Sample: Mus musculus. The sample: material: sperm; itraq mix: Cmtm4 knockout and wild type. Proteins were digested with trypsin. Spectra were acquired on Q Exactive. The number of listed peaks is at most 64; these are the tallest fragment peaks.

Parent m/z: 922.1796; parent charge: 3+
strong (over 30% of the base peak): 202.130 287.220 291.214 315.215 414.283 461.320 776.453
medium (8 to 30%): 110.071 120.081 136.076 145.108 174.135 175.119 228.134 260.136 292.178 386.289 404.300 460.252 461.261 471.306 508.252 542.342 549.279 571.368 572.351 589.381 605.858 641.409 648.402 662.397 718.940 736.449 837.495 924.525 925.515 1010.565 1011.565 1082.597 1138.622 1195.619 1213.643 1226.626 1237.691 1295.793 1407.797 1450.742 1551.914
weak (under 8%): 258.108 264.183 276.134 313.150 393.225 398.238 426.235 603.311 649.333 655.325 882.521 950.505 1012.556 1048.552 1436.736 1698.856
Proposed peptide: (+144.10)-GLVGAVTRPTGGIIDMASSTFQGIK(+144.10)
Match confidence: almost certain
Modifications: an iTRAQ 4-plex tag on the N-terminus and an iTRAQ 4-plex tag on K25
Calculated monoisotopic mass: 2763.5197 Da
Precursor mass error: -1.0 ppm
Matched intensity: 72%
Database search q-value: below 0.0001
Protein match: Intermembrane lipid transfer protein VPS13A (Vps13a, Q5H8C4)
Location: 2993-3017
Order not shown by the fragments: T7-G12
Labelled peaks: y1 (291.214) | b2 (315.215) | b15(2+) (776.453) | y3 (461.320) | b1 (202.130) | a2 (287.220) | b3 (414.283) | cleaved tag (145.108) | b5 (542.342) | imm(F) (120.081) | y2 (404.300) | y21-H2O(2+) (1138.622) | b4 (471.306) | y4-NH3 (572.351) | a1 (174.135) | y5 (736.449) | a3 (386.289) | b6 (641.409) | y8 (1011.565) | b12(2+) (605.858) | y4 (589.381) | y9 (1082.597) | b15 (1551.914) | b13(2+) (662.397) | b14(2+) (718.940) | int(VGA) (228.134) | y4-H2O (571.368) | y10 (1213.643) | y6 (837.495) | y7 (924.525) | y10-H2O (1195.619) | int(PTGGI) (426.235) | int(PTGG) (313.150) | int(FQ) (276.134)